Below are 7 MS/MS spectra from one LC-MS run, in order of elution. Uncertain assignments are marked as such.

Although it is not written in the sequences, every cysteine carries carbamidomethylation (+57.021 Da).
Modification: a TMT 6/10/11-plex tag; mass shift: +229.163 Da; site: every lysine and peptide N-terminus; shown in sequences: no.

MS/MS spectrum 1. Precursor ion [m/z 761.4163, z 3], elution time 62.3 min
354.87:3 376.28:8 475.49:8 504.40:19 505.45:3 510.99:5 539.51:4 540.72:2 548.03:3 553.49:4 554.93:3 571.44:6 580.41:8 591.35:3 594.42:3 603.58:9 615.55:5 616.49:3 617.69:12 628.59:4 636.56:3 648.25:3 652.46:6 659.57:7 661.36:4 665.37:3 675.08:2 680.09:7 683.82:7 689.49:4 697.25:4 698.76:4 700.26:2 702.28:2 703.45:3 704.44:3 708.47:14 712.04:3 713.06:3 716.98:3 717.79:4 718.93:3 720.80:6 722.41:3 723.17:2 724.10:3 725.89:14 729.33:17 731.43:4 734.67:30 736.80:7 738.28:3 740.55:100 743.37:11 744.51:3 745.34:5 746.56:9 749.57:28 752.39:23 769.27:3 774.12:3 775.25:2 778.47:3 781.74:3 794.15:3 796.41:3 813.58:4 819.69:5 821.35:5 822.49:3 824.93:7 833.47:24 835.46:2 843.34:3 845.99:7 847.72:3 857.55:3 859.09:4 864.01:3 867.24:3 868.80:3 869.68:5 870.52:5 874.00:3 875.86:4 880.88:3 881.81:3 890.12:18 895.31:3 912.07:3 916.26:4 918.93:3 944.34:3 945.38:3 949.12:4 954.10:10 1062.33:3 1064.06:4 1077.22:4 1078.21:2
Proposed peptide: EIVHIQAGQCGN(+0.98)QIGAK
Probability correct: 0.30
Could also be: EIVHIQAGQ(+0.98)CGNQIGAK [0.30]; EIVHIQ(+0.98)AGQCGNQIGAK [0.20]; EIVHIQAGQCGNQ(+0.98)IGAK [0.10]; other [0.10]
Neutral mass: 2281.227 Da
Peak labels, taking the likeliest candidate: 376.28 -> y1, 504.40 -> y3, 617.69 -> y4, 571.44 -> b3, 708.47 -> b4, 475.49 -> b6++, 833.47 -> b13++, 890.12 -> b14++, 954.10 -> b16++, 603.58 -> y9++ or b9++, 505.45 -> y3 isotope

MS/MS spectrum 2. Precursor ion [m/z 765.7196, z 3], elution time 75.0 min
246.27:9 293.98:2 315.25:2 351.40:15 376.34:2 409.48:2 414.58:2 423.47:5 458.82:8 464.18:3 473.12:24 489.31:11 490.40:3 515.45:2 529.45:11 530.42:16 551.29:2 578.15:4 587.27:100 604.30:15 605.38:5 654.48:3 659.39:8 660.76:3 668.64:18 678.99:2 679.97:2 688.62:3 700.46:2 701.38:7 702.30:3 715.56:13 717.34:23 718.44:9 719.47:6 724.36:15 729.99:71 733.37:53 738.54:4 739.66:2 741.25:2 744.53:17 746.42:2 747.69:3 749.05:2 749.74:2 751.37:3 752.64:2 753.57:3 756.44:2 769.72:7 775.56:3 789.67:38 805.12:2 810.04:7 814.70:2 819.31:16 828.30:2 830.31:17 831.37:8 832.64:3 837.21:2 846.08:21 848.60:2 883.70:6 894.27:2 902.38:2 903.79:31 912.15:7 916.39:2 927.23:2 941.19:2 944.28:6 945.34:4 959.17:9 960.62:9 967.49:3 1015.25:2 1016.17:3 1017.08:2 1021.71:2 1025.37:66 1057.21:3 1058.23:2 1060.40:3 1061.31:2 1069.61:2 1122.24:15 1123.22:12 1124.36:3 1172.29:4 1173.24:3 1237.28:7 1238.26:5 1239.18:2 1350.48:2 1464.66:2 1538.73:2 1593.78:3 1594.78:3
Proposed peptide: RAEDGSVIDYELIDQDAR at M+1
Probability correct: 0.90
Could also be: none in contention
Mods: only the fixed ones; Neutral mass: 2294.137 Da (M+1 peak)
Peak labels: 246.27 -> y2, 489.31 -> y4, 604.30 -> y5, 717.34 -> y6, 830.31 -> y7, 1593.78 -> y14, 701.38 -> b4, 351.40 -> b4++, 473.12 -> b7++, 529.45 -> b8++, 587.27 -> b9++, 668.64 -> b10++, 1464.66 -> b11, 789.67 -> b12++, 903.79 -> b14++, 967.49 -> b15++, 1025.37 -> b16++, 828.30 -> b6-NH3, 659.39 -> b10-H2O++, 846.08 -> b13++ or y15-H2O++, 490.40 -> y4 isotope, 605.38 -> y5 isotope, 702.30 -> b4 isotope, 718.44 -> y6 isotope, 831.37 -> y7 isotope, 1594.78 -> y14 isotope

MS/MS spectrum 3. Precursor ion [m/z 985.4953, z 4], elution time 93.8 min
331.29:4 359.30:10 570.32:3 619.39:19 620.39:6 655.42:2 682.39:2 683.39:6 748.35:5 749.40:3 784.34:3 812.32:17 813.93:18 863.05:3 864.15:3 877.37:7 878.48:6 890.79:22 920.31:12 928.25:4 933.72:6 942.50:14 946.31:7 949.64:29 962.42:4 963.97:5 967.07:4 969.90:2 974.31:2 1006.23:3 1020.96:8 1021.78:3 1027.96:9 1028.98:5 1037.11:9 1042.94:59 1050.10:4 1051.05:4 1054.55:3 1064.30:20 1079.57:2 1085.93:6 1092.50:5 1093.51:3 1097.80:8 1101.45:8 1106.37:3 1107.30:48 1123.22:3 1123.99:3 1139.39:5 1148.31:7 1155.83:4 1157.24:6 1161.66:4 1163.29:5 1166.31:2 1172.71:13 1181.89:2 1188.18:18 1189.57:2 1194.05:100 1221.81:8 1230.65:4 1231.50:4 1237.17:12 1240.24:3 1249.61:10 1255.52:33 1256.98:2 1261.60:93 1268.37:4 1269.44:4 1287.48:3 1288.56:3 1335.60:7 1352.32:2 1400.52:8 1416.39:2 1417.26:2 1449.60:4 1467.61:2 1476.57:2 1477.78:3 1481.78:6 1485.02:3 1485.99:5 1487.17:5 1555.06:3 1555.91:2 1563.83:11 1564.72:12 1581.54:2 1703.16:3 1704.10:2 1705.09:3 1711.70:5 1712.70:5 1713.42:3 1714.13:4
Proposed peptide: EPNLEPMVEKQESENSCNKEEEPVFTR at M+2
Probability correct: 0.60
Could also be: EPNLEPMVEKQ(+0.98)ESENSCNKEEEPVFTR at M+1 [0.25]; EPNLEPMVEKQESEN(+0.98)SCNKEEEPVFTR at M+1 [0.10]
Neutral mass: 3937.952 Da (M+2 peak)
Peak labels, taking the likeliest candidate: 619.39 -> y5, 748.35 -> y6, 1477.78 -> y10, 920.31 -> y13++, 1027.96 -> y15++, 1092.50 -> y16++, 890.79 -> y18+++, 1042.94 -> y22+++, 1194.05 -> y26+++, 359.30 -> b1, 570.32 -> b3, 683.39 -> b4, 812.32 -> b5, 813.93 -> b10++, 942.50 -> b12++, 1050.10 -> b14++, 1107.30 -> b15++, 1230.65 -> b17++, 1020.96 -> b20+++, 1064.30 -> b21+++, 1172.71 -> b24+++, 1221.81 -> b17-H2O++, 331.29 -> a1, 620.39 -> y5 isotope, 749.40 -> y6 isotope

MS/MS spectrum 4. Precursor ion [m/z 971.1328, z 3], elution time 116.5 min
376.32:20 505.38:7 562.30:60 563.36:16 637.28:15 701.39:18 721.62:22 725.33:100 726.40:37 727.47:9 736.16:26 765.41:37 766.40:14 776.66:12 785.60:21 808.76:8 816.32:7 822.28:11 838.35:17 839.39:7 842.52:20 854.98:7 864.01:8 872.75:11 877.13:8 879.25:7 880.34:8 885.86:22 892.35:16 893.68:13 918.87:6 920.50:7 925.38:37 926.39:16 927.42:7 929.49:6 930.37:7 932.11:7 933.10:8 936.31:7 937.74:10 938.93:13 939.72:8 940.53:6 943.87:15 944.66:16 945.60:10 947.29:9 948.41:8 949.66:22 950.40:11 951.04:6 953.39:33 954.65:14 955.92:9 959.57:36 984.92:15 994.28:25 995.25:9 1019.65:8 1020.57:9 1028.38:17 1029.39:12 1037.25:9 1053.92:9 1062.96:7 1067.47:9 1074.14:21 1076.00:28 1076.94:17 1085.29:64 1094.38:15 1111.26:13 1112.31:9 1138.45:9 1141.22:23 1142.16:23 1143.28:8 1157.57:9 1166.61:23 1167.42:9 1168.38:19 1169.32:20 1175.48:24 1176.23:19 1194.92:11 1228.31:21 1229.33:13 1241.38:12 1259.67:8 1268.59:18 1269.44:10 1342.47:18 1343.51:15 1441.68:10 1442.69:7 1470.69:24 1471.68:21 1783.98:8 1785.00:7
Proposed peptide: FM(+15.99)IQGGDFSNQN(+0.98)GTGGESIYGEK
Probability correct: 0.85
Could also be: FM(+15.99)IQGGDFSN(+0.98)QNGTGGESIYGEK [0.05]
Mods: oxidation on M2 and deamidation on N12; Neutral mass: 2910.377 Da
Peak labels, taking the likeliest candidate: 376.32 -> y1, 505.38 -> y2, 562.30 -> y3, 725.33 -> y4, 838.35 -> y5, 925.38 -> y6, 1168.38 -> y9, 1441.68 -> y12, 721.62 -> y12++, 785.60 -> y13++, 842.52 -> y14++, 885.86 -> y15++, 959.57 -> y16++, 1074.14 -> y19++, 1138.45 -> y20++, 637.28 -> b3, 765.41 -> b4, 822.28 -> b5, 879.25 -> b6, 1342.47 -> b10, 1470.69 -> b11, 736.16 -> b11++, 872.75 -> b14++, 929.49 -> b16++, 1175.48 -> b20++, 920.50 -> b16-H2O++, 984.92 -> b17-H2O++, 1028.38 -> b18-H2O++, 1085.29 -> b19-H2O++, 1166.61 -> b20-H2O++, 994.28 -> b7 or b17++, 1094.38 -> b19++ or y8-NH3, 1194.92 -> y21++ or b21-H2O++, 563.36 -> y3 isotope, 726.40 -> y4 isotope, 766.40 -> b4 isotope, 839.39 -> y5 isotope, 926.39 -> y6 isotope, 1343.51 -> b10 isotope, 1442.69 -> y12 isotope, 1471.68 -> b11 isotope

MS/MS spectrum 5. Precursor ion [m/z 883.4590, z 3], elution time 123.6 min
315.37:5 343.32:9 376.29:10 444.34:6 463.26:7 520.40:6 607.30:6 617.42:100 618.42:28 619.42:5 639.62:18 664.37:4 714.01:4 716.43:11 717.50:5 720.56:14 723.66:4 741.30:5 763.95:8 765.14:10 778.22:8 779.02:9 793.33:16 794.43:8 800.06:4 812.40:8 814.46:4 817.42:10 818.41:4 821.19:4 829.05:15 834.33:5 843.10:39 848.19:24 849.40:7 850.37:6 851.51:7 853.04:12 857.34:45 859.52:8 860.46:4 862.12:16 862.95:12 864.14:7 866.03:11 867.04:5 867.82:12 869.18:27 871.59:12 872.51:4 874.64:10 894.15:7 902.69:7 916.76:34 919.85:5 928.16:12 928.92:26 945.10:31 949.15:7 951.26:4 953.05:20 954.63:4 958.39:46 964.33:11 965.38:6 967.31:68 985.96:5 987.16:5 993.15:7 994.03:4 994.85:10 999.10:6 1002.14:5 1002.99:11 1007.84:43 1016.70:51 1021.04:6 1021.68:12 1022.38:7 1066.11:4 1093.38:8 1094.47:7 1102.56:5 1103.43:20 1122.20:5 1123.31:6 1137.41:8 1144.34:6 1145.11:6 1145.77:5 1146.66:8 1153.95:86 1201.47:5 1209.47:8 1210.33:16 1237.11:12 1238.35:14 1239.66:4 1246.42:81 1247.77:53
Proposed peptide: no reliable match
Neutral mass: 2647.355 Da

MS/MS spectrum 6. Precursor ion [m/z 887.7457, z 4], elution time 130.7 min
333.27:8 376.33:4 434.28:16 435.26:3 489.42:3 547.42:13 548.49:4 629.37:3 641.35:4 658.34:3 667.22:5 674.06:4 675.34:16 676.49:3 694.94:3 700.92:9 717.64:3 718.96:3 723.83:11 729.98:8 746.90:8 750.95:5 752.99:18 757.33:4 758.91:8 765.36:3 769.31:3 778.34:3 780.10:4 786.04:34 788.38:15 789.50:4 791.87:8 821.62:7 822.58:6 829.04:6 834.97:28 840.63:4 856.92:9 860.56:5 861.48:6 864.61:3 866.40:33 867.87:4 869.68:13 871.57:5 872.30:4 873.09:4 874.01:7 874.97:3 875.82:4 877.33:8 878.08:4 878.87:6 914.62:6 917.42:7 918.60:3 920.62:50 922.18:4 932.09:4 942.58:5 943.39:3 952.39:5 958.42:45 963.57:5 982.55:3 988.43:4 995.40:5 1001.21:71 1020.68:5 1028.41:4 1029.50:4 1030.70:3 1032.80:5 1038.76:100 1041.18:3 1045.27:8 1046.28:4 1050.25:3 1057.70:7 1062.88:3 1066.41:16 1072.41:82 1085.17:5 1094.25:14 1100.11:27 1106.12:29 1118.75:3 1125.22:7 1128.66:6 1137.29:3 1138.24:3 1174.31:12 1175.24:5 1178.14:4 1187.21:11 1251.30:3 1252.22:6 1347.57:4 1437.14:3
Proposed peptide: KKEVNQDILENTSSVEQELQITTGR at M+1
Probability correct: 0.90
Could also be: none in contention
Mods: only the fixed ones; Neutral mass: 3546.954 Da (M+1 peak)
Peak labels: 333.27 -> y3, 434.28 -> y4, 547.42 -> y5, 675.34 -> y6, 788.38 -> y7, 917.42 -> y8, 1045.27 -> y9, 1174.31 -> y10, 700.92 -> b12+++, 1094.25 -> b13++, 729.98 -> b13+++, 1187.21 -> b15++, 791.87 -> b15+++, 834.97 -> b16+++, 920.62 -> b18+++, 958.42 -> b19+++, 1038.76 -> b21+++, 1072.41 -> b22+++, 1106.12 -> b23+++, 869.68 -> b9-H2O++, 435.26 -> y4 isotope, 548.49 -> y5 isotope, 676.49 -> y6 isotope, 789.50 -> y7 isotope, 918.60 -> y8 isotope, 1046.28 -> y9 isotope, 1175.24 -> y10 isotope

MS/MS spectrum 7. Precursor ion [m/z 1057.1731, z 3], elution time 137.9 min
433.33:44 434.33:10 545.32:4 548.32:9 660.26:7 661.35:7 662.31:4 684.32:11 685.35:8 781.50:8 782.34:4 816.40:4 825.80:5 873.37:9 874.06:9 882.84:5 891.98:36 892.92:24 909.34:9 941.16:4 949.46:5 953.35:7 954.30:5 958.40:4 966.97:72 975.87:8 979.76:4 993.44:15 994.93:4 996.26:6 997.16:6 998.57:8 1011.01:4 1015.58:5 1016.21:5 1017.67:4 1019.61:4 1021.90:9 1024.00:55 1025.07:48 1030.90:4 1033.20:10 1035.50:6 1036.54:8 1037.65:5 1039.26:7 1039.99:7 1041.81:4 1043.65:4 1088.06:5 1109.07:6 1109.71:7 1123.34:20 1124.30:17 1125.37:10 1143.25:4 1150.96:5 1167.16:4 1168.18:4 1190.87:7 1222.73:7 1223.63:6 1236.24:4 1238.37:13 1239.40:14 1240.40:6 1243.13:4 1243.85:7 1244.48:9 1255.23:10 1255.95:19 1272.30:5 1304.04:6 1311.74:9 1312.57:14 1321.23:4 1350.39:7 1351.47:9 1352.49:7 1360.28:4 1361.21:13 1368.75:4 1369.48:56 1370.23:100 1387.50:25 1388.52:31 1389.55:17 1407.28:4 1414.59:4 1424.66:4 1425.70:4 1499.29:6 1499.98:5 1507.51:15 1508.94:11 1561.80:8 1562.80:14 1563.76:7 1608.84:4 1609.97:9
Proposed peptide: NGYGFVEFEDSRDADDAVYELN(+0.98)GK
Probability correct: 0.98
Could also be: none in contention
Mods: deamidation on N22; Neutral mass: 3168.497 Da
Peak labels: 433.33 -> y2, 548.32 -> y3, 953.35 -> y6, 1123.34 -> y8, 1238.37 -> y9, 1424.66 -> y11, 891.98 -> y14++, 949.46 -> y15++, 996.26 -> b7, 1272.30 -> b9, 1387.50 -> b10, 873.37 -> b13++, 909.34 -> b14++, 1024.00 -> b16++, 1109.07 -> b18++, 1255.23 -> b20++, 1311.74 -> b21++, 1388.52 -> b23-H2O++, 1244.48 -> a9, 1369.48 -> b22++ or b10-H2O, 434.33 -> y2 isotope, 954.30 -> y6 isotope, 1124.30 -> y8 isotope, 1425.70 -> y11 isotope

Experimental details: The sample derives from Homo sapiens. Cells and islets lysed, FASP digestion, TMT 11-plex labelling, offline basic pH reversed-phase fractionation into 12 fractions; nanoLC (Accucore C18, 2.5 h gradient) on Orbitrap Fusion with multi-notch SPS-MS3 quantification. Conditions of this sample: run type: fraction series; material: hiPSC-derived pancreatic endocrine cells and adult pancreatic islets (mixed in TMT pool); extract: basic pH reversed-phase peptide fraction. Proteins were digested with trypsin. Fragment spectra were generated by CID and measured on Orbitrap Fusion. MS2 resolution: low (0.5 m/z tolerance).